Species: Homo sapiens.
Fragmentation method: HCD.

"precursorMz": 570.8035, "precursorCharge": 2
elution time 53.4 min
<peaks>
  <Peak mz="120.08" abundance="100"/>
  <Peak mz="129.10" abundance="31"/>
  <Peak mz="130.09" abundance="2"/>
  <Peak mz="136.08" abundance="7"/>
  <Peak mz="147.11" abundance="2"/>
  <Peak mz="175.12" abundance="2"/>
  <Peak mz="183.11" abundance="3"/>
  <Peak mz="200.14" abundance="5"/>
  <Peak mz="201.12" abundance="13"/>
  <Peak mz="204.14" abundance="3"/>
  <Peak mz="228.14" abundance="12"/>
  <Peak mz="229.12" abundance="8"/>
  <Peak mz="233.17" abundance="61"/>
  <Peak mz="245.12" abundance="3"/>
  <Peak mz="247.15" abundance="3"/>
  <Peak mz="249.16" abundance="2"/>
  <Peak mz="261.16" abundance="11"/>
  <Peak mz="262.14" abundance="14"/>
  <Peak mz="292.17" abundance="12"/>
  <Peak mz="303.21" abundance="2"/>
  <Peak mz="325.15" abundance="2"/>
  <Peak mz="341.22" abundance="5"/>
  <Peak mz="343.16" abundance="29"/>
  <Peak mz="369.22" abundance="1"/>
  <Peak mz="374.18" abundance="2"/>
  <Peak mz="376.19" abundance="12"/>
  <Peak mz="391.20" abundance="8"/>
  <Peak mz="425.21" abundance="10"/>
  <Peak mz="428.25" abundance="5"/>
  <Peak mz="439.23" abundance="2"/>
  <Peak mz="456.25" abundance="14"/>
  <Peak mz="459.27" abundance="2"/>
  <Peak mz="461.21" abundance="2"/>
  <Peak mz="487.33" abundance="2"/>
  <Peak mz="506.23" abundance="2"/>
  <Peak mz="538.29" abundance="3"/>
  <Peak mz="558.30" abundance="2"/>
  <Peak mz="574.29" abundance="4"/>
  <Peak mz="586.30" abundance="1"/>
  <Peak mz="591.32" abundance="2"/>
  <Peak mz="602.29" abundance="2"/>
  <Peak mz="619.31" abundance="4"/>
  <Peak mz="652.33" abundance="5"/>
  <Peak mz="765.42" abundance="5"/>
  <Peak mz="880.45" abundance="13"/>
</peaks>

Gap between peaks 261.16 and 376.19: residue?
The step is 115.03; aspartate (D) has residue mass 115.03 and matches it.

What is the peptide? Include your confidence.
FLDINLYKD (confident, 99%)

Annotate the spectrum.
120.08: F immonium
136.08: Y immonium
200.14: internal-IN-CO
201.12: internal-LD-CO
228.14: internal-IN
229.12: internal-LD
233.17: a2
245.12: y2-NH3
261.16: b2
262.14: y2
292.17: internal-YK
341.22: internal-INL
343.16: internal-DIN
376.19: b3
391.20: internal-NLY
425.21: y3
456.25: internal-LDIN
538.29: y4
586.30: b5-NH3
652.33: y5
765.42: y6
880.45: y7

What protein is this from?
CTP synthase 2 (CTPS2, Q9NRF8), residues 77 to 85.

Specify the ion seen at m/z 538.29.
At m/z 538.29 the ion is y4, which denotes the last 4 residues (LYKD), charge 1+.

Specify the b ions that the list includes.
b2 and b3.